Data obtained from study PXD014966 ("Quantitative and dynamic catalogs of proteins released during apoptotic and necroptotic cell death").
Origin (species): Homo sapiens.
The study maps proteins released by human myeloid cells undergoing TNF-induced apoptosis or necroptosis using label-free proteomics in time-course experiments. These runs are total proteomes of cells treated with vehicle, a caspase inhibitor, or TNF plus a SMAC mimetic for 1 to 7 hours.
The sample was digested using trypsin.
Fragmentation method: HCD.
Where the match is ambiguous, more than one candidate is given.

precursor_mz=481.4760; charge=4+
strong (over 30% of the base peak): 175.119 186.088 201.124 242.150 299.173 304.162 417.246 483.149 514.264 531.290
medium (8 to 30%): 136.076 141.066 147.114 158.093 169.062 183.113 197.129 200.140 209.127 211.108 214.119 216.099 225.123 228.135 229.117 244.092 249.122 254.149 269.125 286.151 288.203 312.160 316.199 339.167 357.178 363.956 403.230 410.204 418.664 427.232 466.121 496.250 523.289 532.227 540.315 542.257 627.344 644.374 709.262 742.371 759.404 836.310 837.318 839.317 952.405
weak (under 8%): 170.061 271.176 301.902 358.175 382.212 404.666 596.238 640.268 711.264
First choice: ANLQIDQINTDLNLER + an iron(III) ion in place of three protons (+52.911 Da) (site open)
Confidence: strong
Protein: Myosin-9 (MYH9, P35579)
Residues: 1755-1770
Organism: Homo sapiens
Peak labels: a2 (158.093), b2-17 (169.062), y1 (175.119), b2 (186.088), internal-NL-28 (200.140), internal-DL-28 (201.124), y3(2+) (209.127), internal-NT (216.099), internal-NL (228.135), internal-DL (229.117), internal-LQ (242.150), a3 (271.176), y2-18 (286.151), b3 (299.173), y2 (304.162), internal-NLE-18 (339.167), internal-NLE (357.178), b4-17 (410.204), y3 (417.246), b4 (427.232), y4-17 (514.264), b5-17 (523.289), y4 (531.290), b5 (540.315), y5-17 (627.344), y5 (644.374), y6-17 (742.371), y6 (759.404), b7 (836.310)